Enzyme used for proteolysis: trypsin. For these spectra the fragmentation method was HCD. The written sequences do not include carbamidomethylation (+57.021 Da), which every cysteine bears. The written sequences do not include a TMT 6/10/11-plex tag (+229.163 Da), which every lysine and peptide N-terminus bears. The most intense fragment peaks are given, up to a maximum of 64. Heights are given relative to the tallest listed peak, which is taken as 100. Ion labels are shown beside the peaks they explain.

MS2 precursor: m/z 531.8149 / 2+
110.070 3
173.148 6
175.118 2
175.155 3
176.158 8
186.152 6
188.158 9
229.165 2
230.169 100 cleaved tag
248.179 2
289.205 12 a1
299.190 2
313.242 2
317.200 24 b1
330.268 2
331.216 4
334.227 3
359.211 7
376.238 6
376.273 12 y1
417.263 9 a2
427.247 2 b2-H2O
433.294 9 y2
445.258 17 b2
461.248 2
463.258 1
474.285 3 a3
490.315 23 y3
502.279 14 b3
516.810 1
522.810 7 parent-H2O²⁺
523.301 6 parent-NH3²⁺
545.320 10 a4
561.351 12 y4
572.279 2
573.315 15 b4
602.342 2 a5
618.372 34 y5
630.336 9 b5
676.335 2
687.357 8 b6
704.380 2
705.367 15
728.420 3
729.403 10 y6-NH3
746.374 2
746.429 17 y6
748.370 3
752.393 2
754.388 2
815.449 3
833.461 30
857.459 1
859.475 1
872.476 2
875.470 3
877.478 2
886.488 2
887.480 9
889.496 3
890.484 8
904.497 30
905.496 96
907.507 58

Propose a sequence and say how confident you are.
SQGAGGK [almost certain, 99%]

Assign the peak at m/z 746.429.
m/z 746.429 is labelled y6, which refers to the last 6 residues (QGAGGK), charge 1+.

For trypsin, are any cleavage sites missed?
The peptide contains none.

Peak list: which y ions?
y1, y2, y3, y4, y5 and y6.

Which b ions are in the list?
b1, b2, b3, b4, b5 and b6.